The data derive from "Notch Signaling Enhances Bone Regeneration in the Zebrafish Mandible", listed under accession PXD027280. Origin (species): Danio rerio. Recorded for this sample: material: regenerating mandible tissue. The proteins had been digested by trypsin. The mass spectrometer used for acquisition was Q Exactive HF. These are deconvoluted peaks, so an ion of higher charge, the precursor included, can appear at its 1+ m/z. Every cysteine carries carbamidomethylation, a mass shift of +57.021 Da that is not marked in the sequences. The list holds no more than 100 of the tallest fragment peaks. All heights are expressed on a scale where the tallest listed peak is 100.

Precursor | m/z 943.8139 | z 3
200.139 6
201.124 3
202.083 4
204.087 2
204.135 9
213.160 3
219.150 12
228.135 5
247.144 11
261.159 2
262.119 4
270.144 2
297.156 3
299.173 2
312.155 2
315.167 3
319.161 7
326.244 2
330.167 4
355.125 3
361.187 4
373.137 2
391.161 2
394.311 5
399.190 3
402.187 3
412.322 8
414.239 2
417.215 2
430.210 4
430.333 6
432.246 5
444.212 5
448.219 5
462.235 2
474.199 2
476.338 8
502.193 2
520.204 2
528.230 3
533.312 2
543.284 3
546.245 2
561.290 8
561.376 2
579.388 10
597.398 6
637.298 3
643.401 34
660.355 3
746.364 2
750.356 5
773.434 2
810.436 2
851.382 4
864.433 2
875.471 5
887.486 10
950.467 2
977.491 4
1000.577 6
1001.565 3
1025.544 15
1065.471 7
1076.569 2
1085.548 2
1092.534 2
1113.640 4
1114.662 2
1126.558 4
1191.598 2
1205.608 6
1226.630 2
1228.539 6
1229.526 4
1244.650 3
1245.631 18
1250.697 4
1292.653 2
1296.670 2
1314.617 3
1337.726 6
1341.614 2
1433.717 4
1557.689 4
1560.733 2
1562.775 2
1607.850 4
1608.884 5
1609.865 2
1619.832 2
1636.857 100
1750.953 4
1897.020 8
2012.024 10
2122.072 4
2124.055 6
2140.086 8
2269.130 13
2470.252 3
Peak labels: {"204.135": "y2 +GK", "319.161": "y3 +D", "432.246": "y4 +I", "561.290": "y5 +E", "660.355": "y6 +V", "773.434": "y7 +L", "887.486": "y8 +N", "1000.577": "y9 +I", "1113.640": "y10 +L", "1250.697": "y11 +H", "1337.726": "y12 +S", "1636.857": "y15 +PSD", "875.471": "y16 2+ +L", "1897.020": "y17 +F", "2012.024": "y18 +D", "2140.086": "y19 +Q", "1191.598": "y21 2+ +LE", "247.144": "b2 +VF", "361.187": "b3 +N", "448.219": "b4 +S", "1085.548": "b19 2+", "2269.130": "b20 +V", "414.239": "y4-H2O", "1619.832": "y15-NH3", "2122.072": "y19-H2O", "1226.630": "y22-NH3 2+", "430.210": "b4-H2O", "543.284": "b5-H2O", "1126.558": "b20-NH3 2+", "219.150": "a2", "200.139": "int. IN-CO", "201.124": "int. SL", "202.083": "int. NS", "213.160": "int. LV", "228.135": "int. IN", "261.159": "int. FL", "262.119": "int. FN", "297.156": "int. NSL-H2O", "312.155": "int. SLE-H2O", "315.167": "int. NSL", "330.167": "int. SLE", "355.125": "int. EQD-H2O", "373.137": "int. EQD", "391.161": "int. QDF", "462.235": "int. FNSL", "520.204": "int. EQDF"}
Top hit: VFNSLEQDFLPSDSHLINLVEIDGK, very high
Elemental formula: C127H197N31O42 | Precursor mass error: -1.2 ppm | Explained intensity: 56% | Cleavages seen: 19 of 24 | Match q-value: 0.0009 | Neutral mass: 2828.420 Da | Residues whose order the peaks leave open: V1-F2, L5-E6, P11-D13, G24-K25